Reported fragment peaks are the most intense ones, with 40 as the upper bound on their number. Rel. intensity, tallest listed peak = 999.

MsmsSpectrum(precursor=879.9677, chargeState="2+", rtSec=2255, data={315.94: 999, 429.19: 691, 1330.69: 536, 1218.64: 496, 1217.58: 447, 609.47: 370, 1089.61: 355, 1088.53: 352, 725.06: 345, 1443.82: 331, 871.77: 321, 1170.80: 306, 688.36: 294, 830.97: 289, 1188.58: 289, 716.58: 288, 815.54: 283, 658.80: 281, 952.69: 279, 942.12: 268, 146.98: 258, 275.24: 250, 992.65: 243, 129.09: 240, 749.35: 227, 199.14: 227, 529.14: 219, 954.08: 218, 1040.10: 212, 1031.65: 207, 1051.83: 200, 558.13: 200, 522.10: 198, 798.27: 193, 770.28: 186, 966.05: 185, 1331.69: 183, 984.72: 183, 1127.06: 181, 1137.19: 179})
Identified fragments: 146.98 = y1, 275.24 = y2, 716.58 = y6, 1031.65 = y9, 1088.53 = y10, 1217.58 = y11, 609.47 = y11++, 1330.69 = y12, 1443.82 = y13, 315.94 = b2, 429.19 = b3, 129.09 = y1-H2O, 871.77 = parent-NH3++, 1331.69 = y12 isotope
Candidate: WELIEGDAEKEALKK
Reliability: confident
Mods: none | Explained intensity: 46% | Precursor neutral mass: 1757.921 Da

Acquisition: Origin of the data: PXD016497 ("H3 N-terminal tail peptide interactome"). The specimen is from Xenopus laevis. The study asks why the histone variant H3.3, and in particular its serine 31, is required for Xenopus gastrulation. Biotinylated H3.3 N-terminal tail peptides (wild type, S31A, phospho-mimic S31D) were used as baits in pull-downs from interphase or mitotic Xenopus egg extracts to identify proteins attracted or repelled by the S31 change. Digestion was done with trypsin. Instrument used: Orbitrap Fusion. Fragmentation used: HCD. The fragment scans are low resolution (about ±0.5 m/z).